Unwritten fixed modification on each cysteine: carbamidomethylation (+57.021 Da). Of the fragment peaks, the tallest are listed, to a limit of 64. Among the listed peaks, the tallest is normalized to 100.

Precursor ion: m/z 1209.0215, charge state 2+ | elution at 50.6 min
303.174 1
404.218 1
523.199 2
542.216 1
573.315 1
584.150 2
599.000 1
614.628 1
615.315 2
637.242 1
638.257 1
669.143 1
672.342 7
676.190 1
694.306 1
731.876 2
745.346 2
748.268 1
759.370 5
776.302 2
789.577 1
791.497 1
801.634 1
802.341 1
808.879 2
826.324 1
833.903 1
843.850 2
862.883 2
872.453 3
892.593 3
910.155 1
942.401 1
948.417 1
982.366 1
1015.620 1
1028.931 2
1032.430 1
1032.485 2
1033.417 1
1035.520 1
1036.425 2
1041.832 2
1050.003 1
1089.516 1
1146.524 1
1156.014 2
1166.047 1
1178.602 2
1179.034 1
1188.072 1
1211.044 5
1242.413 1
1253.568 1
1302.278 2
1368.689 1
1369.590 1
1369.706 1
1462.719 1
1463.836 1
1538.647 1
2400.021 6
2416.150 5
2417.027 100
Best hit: ETYENGDQIDYGCLSGPNTGAR
Probability correct: 90%
Elemental formula: C99H149N29O40S; Explained intensity: 61%; Bond coverage: 10 of 21; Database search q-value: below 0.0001; Order not fixed by the main ion series: E1-E4, G6-Y11, P17-N18, G20-R22
Assignments: 303.174 [y3], 404.218 [y4], 523.199 [b4], 615.315 [y6], 637.242 [b5], 672.342 [y7], 759.370 [y8], 872.453 [y9], 1032.430 [b9-H2O], 1032.485 [y10], 1033.417 [b9-NH3], 1089.516 [y11], 2417.027 [prec]

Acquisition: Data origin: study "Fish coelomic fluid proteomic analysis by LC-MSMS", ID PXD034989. Proteins were proteolysed with trypsin. Data were collected on timsTOF Pro.